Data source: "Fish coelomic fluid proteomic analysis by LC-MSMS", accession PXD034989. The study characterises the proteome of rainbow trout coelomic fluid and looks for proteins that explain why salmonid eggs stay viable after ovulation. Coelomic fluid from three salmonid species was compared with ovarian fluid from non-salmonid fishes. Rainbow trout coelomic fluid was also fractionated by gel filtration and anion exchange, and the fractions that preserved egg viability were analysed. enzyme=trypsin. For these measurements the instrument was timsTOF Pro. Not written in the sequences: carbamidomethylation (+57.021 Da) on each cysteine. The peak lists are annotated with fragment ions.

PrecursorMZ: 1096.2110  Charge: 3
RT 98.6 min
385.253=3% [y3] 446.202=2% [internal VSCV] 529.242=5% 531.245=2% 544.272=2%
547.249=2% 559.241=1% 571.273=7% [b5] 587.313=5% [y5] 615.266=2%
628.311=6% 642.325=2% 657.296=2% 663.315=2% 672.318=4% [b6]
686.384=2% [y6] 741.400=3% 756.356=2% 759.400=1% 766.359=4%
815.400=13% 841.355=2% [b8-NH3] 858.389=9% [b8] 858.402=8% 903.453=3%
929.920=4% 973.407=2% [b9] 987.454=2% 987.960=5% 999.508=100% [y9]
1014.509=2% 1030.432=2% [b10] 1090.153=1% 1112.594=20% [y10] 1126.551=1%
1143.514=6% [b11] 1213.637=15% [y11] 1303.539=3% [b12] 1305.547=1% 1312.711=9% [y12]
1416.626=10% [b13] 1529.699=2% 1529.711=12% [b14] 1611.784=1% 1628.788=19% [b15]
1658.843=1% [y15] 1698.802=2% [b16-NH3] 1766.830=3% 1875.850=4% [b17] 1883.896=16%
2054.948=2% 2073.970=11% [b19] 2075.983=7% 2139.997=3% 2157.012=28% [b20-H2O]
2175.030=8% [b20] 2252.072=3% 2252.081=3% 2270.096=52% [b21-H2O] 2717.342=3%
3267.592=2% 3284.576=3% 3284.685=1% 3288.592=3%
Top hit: VEDNITGEDGLCIIVSCVVTIPESVSDPIR - near certain
Mods: only the fixed ones
Precursor error: +0.1 ppm
Share of listed intensity explained: 72%
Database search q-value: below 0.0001
Residues the ladder does not order: V1-I5, G7-E8, S16-C17, P22-S24, S26-D27, P28-R30